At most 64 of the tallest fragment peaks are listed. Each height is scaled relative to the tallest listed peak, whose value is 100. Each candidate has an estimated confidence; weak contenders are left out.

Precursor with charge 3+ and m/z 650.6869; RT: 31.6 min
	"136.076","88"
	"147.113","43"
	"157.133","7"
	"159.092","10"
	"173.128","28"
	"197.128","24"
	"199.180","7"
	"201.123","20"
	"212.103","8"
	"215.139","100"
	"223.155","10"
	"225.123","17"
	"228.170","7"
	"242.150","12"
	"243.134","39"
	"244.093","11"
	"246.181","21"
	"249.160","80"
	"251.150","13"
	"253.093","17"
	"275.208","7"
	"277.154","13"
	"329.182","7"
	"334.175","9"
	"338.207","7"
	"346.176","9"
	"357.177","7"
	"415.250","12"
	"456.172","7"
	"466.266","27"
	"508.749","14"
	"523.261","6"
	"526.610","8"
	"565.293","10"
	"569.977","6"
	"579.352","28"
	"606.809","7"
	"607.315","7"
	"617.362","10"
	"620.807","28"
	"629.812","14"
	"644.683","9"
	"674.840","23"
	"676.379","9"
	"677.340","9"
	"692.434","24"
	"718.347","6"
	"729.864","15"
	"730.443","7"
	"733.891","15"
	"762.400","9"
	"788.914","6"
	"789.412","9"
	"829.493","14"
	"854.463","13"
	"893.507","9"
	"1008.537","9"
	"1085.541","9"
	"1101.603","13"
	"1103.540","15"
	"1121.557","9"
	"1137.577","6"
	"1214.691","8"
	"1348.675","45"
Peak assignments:
mz,ion
136.076,imm Y
147.113,y1
215.139,a2
223.155,internal HL-CO
225.123,b2-H2O
228.170,y2-H2O
242.150,internal LQ
243.134,b2
244.093,internal QD
246.181,y2
251.150,internal HL
253.093,internal DH
334.175,internal IGY
338.207,b3-H2O
357.177,internal LQD
415.250,y7²⁺
466.266,y4
569.977,y15³⁺
579.352,y5
620.807,b11-H2O²⁺
629.812,b11²⁺
644.683,precursor-H2O³⁺
676.379,y12²⁺
692.434,y6
718.347,b6-H2O
733.891,y13²⁺
762.400,b14-H2O²⁺
788.914,y14-H2O²⁺
789.412,y14-NH3²⁺
829.493,y7
854.463,y15²⁺
1101.603,y10
1103.540,b10-H2O
1121.557,b10
1214.691,y11
Proposed peptide: ELLQDHLNSAHLIGYVK (99%)
Elemental formula: C88H140N24O26; Calculated mass: 1949.0371 Da; Share of listed intensity explained: 62%; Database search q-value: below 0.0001; Protein: ABM domain-containing protein (VSAL_I1588, B6ELV5); Taxon: Aliivibrio salmonicida; Precursor neutral mass: 1949.039 Da; Order taken from the database: E1-L2, L3-Q4, N8-A10, G14-Y15
Likely also present: YISLQPNEDYINEVKK [z=3] - y2 275.208, b2 277.154, y5 617.362, y6 730.443, y7 893.507, y8 1008.537, y9 1137.577, y11 1348.675

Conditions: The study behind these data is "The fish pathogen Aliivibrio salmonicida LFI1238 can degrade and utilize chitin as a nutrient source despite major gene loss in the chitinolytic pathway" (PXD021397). Taxon: Aliivibrio salmonicida LFI1238. The sample: strain: LFI1238; medium: minimal medium with 1% beta-chitin as sole carbon source; time: mid-exponential phase. Digestion protease: trypsin. Acquired on Q Exactive with HCD.